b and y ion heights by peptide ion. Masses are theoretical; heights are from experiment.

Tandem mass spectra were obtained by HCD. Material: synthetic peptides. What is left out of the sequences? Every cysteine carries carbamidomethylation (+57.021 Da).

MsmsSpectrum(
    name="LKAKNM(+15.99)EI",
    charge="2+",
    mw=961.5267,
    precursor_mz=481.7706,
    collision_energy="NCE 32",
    ions=[(132.102, 0.080, "y1"), (242.186, 0.190, "b2"), (261.145, 0.020, "y2"), (313.223, 0.050, "b3"), (351.702, 0.040, "b6 2+"), (408.180, 0.050, "y3"), (416.223, 0.190, "b7 2+"), (425.229, 0.450, "y7 2+"), (441.318, 0.020, "b4"), (522.223, 0.100, "y4"), (555.361, 0.020, "b5"), (650.318, 0.120, "y5"), (702.397, 0.030, "b6"), (721.355, 1.000, "y6"), (831.439, 0.080, "b7"), (849.450, 0.240, "y7")]
)

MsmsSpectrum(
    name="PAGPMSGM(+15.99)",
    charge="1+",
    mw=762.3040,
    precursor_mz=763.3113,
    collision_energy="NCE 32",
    ions=[(166.053, 0.340, "y1"), (169.097, 0.080, "b2"), (223.075, 0.200, "y2"), (226.119, 0.500, "b3"), (310.107, 0.830, "y3"), (323.171, 0.200, "b4"), (441.147, 0.110, "y4"), (454.212, 0.720, "b5"), (538.200, 1.000, "y5"), (541.244, 0.520, "b6"), (595.221, 0.980, "y6"), (598.265, 0.190, "b7"), (666.259, 0.210, "y7")]
)

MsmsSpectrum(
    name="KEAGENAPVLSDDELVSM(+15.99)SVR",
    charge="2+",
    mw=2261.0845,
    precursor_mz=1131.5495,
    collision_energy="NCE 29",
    ions=[(175.119, 0.150, "y1"), (258.145, 0.060, "b2"), (274.187, 0.020, "y2"), (329.182, 0.120, "b3"), (361.219, 0.120, "y3"), (386.203, 0.030, "b4"), (508.255, 0.040, "y4"), (515.246, 0.310, "b5"), (595.287, 0.320, "y5"), (629.289, 0.230, "b6"), (694.355, 0.120, "y6"), (700.326, 1.000, "b7"), (781.890, 0.080, "y14 2+"), (797.379, 0.020, "b8"), (807.439, 0.070, "y7"), (896.447, 0.230, "b9"), (936.482, 0.170, "y8"), (1009.531, 0.240, "b10"), (1051.509, 0.210, "y9"), (1096.563, 0.090, "b11"), (1166.536, 0.170, "y10"), (1211.590, 0.120, "b12"), (1253.568, 0.440, "y11"), (1326.617, 0.100, "b13"), (1366.652, 0.300, "y12"), (1455.660, 0.030, "b14"), (1465.720, 0.070, "y13"), (1562.773, 0.910, "y14"), (1568.744, 0.030, "b15"), (1633.810, 0.170, "y15"), (1667.812, 0.080, "b16"), (1747.853, 0.090, "y16")]
)

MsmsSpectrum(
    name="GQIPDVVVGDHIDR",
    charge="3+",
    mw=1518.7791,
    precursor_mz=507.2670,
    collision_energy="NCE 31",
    ions=[(175.119, 0.090, "y1"), (186.087, 1.000, "b2"), (290.146, 0.020, "y2"), (299.171, 0.090, "b3"), (356.672, 0.010, "y6 2+"), (403.230, 0.020, "y3"), (406.206, 0.070, "y7 2+"), (455.741, 0.110, "y8 2+"), (505.275, 0.130, "y9 2+"), (540.289, 0.180, "y4"), (562.788, 0.060, "y10 2+"), (611.315, 0.780, "y11 2+"), (655.316, 0.050, "y5"), (667.857, 0.150, "y12 2+"), (712.337, 0.500, "y6"), (811.406, 0.550, "y7"), (910.474, 0.360, "y8"), (1009.543, 0.100, "y9"), (1124.569, 0.110, "y10")]
)

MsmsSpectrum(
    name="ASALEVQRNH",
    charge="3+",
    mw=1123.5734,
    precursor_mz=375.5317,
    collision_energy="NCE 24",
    ions=[(156.077, 0.150, "y1"), (159.076, 0.300, "b2"), (270.120, 0.030, "y2"), (277.643, 0.010, "y4 2+"), (327.178, 0.100, "y5 2+"), (391.699, 0.320, "y6 2+"), (426.221, 0.080, "y3"), (448.241, 0.650, "y7 2+"), (483.759, 1.000, "y8 2+"), (527.275, 0.910, "y9 2+"), (554.279, 0.220, "y4"), (653.348, 0.260, "y5"), (782.390, 0.280, "y6"), (895.474, 0.040, "y7")]
)

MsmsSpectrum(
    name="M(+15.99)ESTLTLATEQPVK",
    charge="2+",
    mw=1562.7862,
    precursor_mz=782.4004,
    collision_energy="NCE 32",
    ions=[(147.113, 0.220, "y1"), (277.085, 0.840, "b2"), (343.234, 0.800, "y3"), (364.117, 0.280, "b3"), (465.165, 0.100, "b4"), (471.293, 0.170, "y4"), (600.335, 0.170, "y5"), (701.383, 0.400, "y6"), (772.420, 0.720, "y7"), (885.504, 0.550, "y8"), (986.552, 1.000, "y9"), (1099.636, 0.400, "y10"), (1200.683, 0.350, "y11"), (1287.715, 0.490, "y12"), (1416.758, 0.060, "y13")]
)

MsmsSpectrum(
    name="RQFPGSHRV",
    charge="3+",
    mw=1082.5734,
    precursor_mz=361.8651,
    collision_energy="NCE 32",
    ions=[(118.086, 0.020, "y1"), (206.127, 0.140, "y3 2+"), (249.643, 0.030, "y4 2+"), (274.187, 0.110, "y2"), (285.167, 1.000, "b2"), (326.680, 0.110, "y6 2+"), (400.214, 0.030, "y7 2+"), (411.246, 0.180, "y3"), (432.235, 0.850, "b3"), (498.278, 0.310, "y4"), (555.300, 0.750, "y5"), (586.310, 0.120, "b5"), (652.353, 0.290, "y6"), (673.342, 0.030, "b6")]
)

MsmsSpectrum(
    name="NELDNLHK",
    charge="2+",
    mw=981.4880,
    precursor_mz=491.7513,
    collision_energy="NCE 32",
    ions=[(147.113, 0.430, "y1"), (244.093, 0.710, "b2"), (256.153, 0.030, "y4 2+"), (284.172, 0.500, "y2"), (357.177, 0.150, "b3"), (370.208, 0.070, "y6 2+"), (397.256, 0.060, "y3"), (434.730, 0.090, "y7 2+"), (511.299, 0.250, "y4"), (626.326, 0.660, "y5"), (739.410, 1.000, "y6"), (868.452, 0.110, "y7")]
)

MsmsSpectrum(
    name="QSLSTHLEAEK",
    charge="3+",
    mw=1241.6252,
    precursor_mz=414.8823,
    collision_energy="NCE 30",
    ions=[(147.113, 0.449, "y1"), (216.098, 0.020, "b2"), (276.155, 0.082, "y2"), (347.193, 0.224, "y3"), (363.693, 0.725, "y6 2+"), (414.217, 0.326, "y7 2+"), (448.727, 0.122, "b8 2+"), (457.733, 1.000, "y8 2+"), (476.235, 0.306, "y4"), (514.275, 0.204, "y9 2+"), (548.767, 0.071, "b10 2+"), (557.791, 0.082, "y10 2+"), (589.319, 0.602, "y5"), (654.321, 0.010, "b6"), (726.378, 0.235, "y6"), (827.426, 0.082, "y7"), (914.458, 0.122, "y8")]
)

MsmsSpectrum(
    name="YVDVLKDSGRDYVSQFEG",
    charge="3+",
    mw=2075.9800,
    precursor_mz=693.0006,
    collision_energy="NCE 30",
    ions=[(205.082, 0.280, "y2"), (263.139, 0.290, "b2"), (352.150, 0.150, "y3"), (378.166, 0.360, "b3"), (477.234, 0.290, "b4"), (590.318, 0.230, "b5"), (624.815, 0.120, "b11 2+"), (706.346, 0.270, "b12 2+"), (755.880, 0.380, "b13 2+"), (799.396, 0.350, "b14 2+"), (863.426, 1.000, "b15 2+"), (936.960, 0.350, "b16 2+"), (1133.595, 0.100, "b10")]
)

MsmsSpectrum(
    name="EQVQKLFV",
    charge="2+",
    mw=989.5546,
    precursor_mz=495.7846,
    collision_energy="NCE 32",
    ions=[(118.086, 0.944, "y1"), (258.108, 0.648, "b2"), (265.155, 1.000, "y2"), (357.177, 0.148, "b3"), (367.234, 0.111, "y6 2+"), (378.239, 0.056, "y3"), (485.235, 0.074, "b4"), (506.334, 0.871, "y4"), (613.330, 0.074, "b5"), (634.392, 0.481, "y5"), (726.414, 0.481, "b6"), (733.461, 0.444, "y6"), (873.483, 0.148, "b7")]
)

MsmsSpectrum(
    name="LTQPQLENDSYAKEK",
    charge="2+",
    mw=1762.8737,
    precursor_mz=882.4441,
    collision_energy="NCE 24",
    ions=[(147.113, 0.020, "y1"), (215.139, 0.020, "b2"), (276.155, 0.040, "y2"), (343.198, 0.070, "b3"), (404.250, 0.040, "y3"), (475.287, 0.030, "y4"), (568.309, 0.020, "b5"), (681.393, 0.030, "b6"), (711.349, 1.000, "y12 2+"), (725.383, 0.070, "y6"), (775.378, 0.210, "y13 2+"), (809.391, 0.030, "b14 2+"), (810.436, 0.020, "b7"), (825.902, 0.090, "y14 2+"), (840.410, 0.020, "y7"), (954.453, 0.090, "y8"), (1039.505, 0.020, "b9"), (1083.495, 0.100, "y9"), (1196.579, 0.100, "y10"), (1324.638, 0.030, "y11"), (1360.638, 0.010, "b12"), (1421.691, 0.650, "y12"), (1617.776, 0.010, "b14")]
)

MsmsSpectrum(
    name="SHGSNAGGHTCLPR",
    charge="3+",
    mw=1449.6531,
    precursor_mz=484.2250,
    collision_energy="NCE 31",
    ions=[(175.119, 0.194, "y1"), (225.098, 1.000, "b2"), (272.172, 0.274, "y2"), (282.120, 0.081, "b3"), (392.200, 0.306, "y6 2+"), (403.170, 0.048, "b9 2+"), (420.711, 0.048, "y7 2+"), (483.195, 0.048, "b5"), (541.762, 0.065, "y10 2+"), (545.286, 0.339, "y4"), (585.278, 0.145, "y11 2+"), (613.788, 1.000, "y12 2+"), (646.334, 0.548, "y5"), (668.275, 0.177, "b8"), (783.393, 0.048, "y6"), (840.414, 0.145, "y7"), (897.436, 0.226, "y8")]
)